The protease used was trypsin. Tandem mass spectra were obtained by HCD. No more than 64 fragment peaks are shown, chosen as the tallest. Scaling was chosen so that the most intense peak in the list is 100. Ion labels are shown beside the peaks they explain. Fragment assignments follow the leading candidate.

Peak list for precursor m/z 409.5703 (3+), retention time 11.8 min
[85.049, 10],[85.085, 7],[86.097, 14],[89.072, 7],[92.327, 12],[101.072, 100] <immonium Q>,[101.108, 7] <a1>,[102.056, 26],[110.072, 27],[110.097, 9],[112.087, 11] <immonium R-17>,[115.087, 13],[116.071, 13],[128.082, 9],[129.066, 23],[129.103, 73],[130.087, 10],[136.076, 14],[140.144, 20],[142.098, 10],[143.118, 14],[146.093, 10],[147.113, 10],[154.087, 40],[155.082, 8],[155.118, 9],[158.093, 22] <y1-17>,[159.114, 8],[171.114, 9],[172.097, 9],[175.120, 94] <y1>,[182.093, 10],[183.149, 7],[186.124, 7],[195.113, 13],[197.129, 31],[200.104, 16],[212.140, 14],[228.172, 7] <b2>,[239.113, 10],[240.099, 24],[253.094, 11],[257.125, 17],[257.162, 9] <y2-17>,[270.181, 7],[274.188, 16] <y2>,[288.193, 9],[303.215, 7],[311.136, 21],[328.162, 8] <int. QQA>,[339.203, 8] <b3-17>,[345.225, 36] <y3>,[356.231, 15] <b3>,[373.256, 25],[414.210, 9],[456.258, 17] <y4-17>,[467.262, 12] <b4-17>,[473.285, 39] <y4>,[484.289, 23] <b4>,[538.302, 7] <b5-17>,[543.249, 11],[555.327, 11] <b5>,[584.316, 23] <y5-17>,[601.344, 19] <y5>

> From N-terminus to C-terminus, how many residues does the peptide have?
A total of 11 residues.

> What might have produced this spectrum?
KVQQAAQQAVR
Est. probability: 99%

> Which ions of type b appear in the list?
b2, b3, b4 and b5.